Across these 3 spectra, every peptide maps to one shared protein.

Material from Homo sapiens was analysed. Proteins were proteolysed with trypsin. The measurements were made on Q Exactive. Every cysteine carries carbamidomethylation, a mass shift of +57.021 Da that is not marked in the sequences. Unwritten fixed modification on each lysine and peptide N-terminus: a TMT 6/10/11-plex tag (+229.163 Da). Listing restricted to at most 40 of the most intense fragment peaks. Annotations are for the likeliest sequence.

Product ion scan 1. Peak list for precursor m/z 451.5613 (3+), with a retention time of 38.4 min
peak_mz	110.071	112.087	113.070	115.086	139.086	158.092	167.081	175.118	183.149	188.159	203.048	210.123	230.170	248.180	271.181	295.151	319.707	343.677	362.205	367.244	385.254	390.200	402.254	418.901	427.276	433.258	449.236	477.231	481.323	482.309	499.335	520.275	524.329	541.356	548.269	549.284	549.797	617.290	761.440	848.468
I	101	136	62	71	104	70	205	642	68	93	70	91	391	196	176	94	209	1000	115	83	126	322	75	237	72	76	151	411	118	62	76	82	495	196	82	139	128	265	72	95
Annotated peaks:
* 175.118 = y1 +R
* 541.356 = y4 +PLR
* 271.181 = y4^2+
* 319.707 = y5^2+ +P
* 390.200 = b1 +C
* 477.231 = b2 +S
* 548.269 = b3 +A
* 158.092 = y1-NH3
* 427.276 = y3-NH3
* 524.329 = y4-NH3
* 617.290 = b4-H3PO4
* 362.205 = a1
* 449.236 = a2
* 520.275 = a3
* 418.901 = p-H3PO4^3+
* 367.244 = int PLR
* 112.087 = Imm-R-NH3
* 230.170 = intact tag
Assignment: CSAS[+79.9663]PPLRR - near certain

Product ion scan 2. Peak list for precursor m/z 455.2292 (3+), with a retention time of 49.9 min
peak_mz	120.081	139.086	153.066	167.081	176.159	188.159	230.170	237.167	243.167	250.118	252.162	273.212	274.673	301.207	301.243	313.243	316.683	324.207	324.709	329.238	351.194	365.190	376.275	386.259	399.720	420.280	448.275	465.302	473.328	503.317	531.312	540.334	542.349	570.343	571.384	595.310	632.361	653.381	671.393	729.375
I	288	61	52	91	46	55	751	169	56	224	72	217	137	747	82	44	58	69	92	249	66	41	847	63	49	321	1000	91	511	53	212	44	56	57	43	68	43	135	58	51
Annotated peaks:
* 376.275 = y1 +K
* 473.328 = y2 +P
* 237.167 = y2^2+
* 301.207 = b1 +A
* 448.275 = b2 +F
* 595.310 = b3 +M[+15.9949]
* 542.349 = y3-H3PO4
* 671.393 = y4-H3PO4
* 531.312 = b3-CH4SO
* 273.212 = a1
* 420.280 = a2
* 120.081 = Imm-F
* 230.170 = intact tag
Assignment: AFM[+15.9949]ES[+79.9663]PK - near certain

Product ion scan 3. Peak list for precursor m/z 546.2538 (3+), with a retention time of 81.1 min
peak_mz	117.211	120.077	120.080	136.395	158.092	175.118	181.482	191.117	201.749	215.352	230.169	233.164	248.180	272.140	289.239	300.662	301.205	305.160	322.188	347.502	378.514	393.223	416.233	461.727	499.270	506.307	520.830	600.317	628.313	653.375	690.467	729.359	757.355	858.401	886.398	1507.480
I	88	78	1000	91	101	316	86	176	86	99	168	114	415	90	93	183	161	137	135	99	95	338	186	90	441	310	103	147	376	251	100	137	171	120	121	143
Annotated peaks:
* 175.118 = y1 +R
* 322.188 = y2 +F
* 393.223 = y3 +A
* 506.307 = y4 +L
* 653.375 = y5 +F
* 347.502 = y8^3+ +EEE
* 301.205 = b1 +A
* 416.233 = b2 +D
* 158.092 = y1-NH3
* 305.160 = y2-NH3
* 499.270 = b3-H3PO4
* 628.313 = b4-H3PO4
* 757.355 = b5-H3PO4
* 886.398 = b6-H3PO4
* 120.080 = Imm-F
* 230.169 = intact tag
Assignment: ADT[+79.9663]EEEFLAFR - near certain

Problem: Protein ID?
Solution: Proliferation marker protein Ki-67 (MKI67, P46013).